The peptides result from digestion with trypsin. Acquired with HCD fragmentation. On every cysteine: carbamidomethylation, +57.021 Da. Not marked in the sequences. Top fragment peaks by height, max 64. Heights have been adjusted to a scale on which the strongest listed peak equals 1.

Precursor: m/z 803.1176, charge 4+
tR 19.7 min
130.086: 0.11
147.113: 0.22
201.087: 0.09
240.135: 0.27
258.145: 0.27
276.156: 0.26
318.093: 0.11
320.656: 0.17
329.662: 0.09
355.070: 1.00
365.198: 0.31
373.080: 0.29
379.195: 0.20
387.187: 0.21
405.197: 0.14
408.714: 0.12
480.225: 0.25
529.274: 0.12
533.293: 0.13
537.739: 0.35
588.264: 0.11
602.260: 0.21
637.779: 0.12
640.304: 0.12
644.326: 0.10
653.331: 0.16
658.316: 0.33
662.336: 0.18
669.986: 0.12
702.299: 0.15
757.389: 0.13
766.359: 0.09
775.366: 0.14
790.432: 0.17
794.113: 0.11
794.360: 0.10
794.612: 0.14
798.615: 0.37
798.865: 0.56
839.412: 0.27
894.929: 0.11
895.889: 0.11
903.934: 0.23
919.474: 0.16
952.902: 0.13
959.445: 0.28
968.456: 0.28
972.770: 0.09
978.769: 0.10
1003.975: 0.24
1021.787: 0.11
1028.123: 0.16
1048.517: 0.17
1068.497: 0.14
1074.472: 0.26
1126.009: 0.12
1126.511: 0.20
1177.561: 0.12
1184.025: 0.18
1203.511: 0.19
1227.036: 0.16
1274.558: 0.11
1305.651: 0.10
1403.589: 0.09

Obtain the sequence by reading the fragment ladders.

The neutral mass is 3208.441 Da for the 4+ precursor at m/z 803.1176.

y fragments, read from the C-terminus, starting with one water and one proton (19.018):
y1 147.113: +128.095 = K
y2 276.156: +129.043 = E
y3 405.197: +129.041 = E
y4 533.293: +128.096 = K
y5 662.336: +129.043 = E
y6 790.432: +128.096 = K
y7 919.474: +129.042 = E
y8 1048.517: +129.043 = E
y9 1177.561: +129.044 = E
y10 1305.651: +128.090 = K
Delta (MH+ - last y): 1903.80 = an open gap

Starting from a proton (1.007), the b series reads from the N-terminus:
b 529.274: +528.267 = an open gap
b 658.316: +129.042 = E
b 757.389: +99.073 = V
b 959.445: +202.056 = a gap that fits D + S (order open)
b 1074.472: +115.027 = D
b 1203.511: +129.039 = E
b 1274.558: +71.047 = A
b 1403.589: +129.031 = E

The complement of y 1305.651 lies 501.22 from b 1403.589: an open gap

From these steps alone: [528.267 Da]EV[202.056 Da]DEAE[501.22 Da]KEEEKEKEEK.

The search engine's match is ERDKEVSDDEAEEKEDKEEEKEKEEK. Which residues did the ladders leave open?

The gap of 528.267 is ERDK, calculated 528.266.
The gap of 202.056 is SD, calculated 202.059.
The gap of 501.22 is EKED, calculated 501.207.
Total: 3208.438 Da calculated, 3208.441 Da from the precursor.

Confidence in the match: near certain
Annotated peaks:
  130.086 y1-NH3
  147.113 y1
  201.087 internal EA
  258.145 y2-H2O
  276.156 y2
  318.093 internal SDD
  320.656 b5-H2O++
  329.662 b5++
  379.195 b6++
  387.187 y3-H2O
  405.197 y3
  480.225 b8++
  529.274 b4
  533.293 y4
  537.739 b9++
  602.260 b10++
  637.779 b11++
  640.304 b5-H2O
  644.326 y5-H2O
  653.331 y10++
  658.316 b5
  662.336 y5
  702.299 b12++
  757.389 b6
  766.359 y12-H2O++
  775.366 y12++
  790.432 y6
  798.615 parent-H2O++++
  798.865 parent-NH3++++
  839.412 y13++
  894.929 y14-H2O++
  903.934 y14++
  919.474 y7
  952.902 b16++
  959.445 b8
  968.456 y15++
  978.769 b24+++
  1003.975 y16++
  1021.787 b25+++
  1048.517 y8
  1068.497 y17++
  1074.472 b9
  1126.009 y18++
  1126.511 y18++ iso1
  1177.561 y9
  1203.511 b10
  1227.036 y20++
  1274.558 b11
  1305.651 y10
  1403.589 b12